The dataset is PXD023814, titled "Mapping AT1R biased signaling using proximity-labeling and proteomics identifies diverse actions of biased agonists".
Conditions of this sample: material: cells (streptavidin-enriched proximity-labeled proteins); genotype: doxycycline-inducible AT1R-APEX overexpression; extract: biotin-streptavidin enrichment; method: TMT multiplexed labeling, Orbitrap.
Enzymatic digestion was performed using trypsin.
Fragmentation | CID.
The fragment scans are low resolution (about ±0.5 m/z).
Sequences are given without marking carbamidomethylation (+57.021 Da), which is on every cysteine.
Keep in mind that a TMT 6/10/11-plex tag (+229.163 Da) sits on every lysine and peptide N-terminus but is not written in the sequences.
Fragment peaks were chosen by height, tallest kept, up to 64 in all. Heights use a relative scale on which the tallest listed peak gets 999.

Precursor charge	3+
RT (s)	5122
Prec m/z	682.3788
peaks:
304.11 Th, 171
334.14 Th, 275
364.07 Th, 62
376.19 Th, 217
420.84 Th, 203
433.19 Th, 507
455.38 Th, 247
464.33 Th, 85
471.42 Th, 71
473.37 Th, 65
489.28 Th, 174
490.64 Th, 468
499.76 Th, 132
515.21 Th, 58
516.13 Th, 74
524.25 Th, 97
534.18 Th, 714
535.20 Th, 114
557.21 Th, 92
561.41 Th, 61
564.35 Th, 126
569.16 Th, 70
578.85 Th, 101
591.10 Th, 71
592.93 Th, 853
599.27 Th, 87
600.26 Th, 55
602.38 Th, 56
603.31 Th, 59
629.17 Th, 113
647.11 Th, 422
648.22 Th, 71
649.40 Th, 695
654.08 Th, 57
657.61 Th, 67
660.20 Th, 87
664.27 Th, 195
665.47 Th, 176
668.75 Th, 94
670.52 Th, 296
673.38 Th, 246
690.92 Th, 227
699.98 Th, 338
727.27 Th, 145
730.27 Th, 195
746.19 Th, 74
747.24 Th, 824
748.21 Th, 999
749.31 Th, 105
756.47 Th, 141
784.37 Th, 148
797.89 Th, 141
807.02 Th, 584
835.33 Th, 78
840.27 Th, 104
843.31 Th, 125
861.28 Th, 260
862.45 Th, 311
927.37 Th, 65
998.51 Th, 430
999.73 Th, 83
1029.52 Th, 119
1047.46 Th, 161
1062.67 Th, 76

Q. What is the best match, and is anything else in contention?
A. QLQQLSAWLTLTEER 99%

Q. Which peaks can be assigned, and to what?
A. 304.11 y2 | 433.19 y3 | 471.42 b2 | 490.64 b7-H2O^2+ | 499.76 b7^2+ | 515.21 y8-H2O^2+ | 516.13 y4-H2O | 524.25 y8^2+ | 534.18 y4 | 535.20 y4 isotope | 592.93 b8^2+ | 599.27 b3 | 603.31 y10^2+ | 629.17 y5-H2O | 647.11 y5 | 648.22 y5 isotope | 649.40 b9^2+ | 660.20 y11^2+ | 690.92 b10-H2O^2+ | 699.98 b10^2+ | 727.27 b4 | 730.27 y6-H2O | 748.21 y6 | 749.31 y6 isotope | 756.47 b11^2+ | 797.89 b12-H2O^2+ | 807.02 b12^2+ | 840.27 b5 | 861.28 y7 | 862.45 b13-H2O^2+ | 998.51 b7 | 1047.46 y8

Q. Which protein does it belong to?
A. Utrophin (UTRN, P46939), residues 426 to 440.

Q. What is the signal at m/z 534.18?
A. The ion y4 gives the peak at m/z 534.18; it corresponds to the last 4 residues (TEER), charge 1+.

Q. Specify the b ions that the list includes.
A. b2, b3, b4, b5, b7, b8, b9, b10, b11 and b12.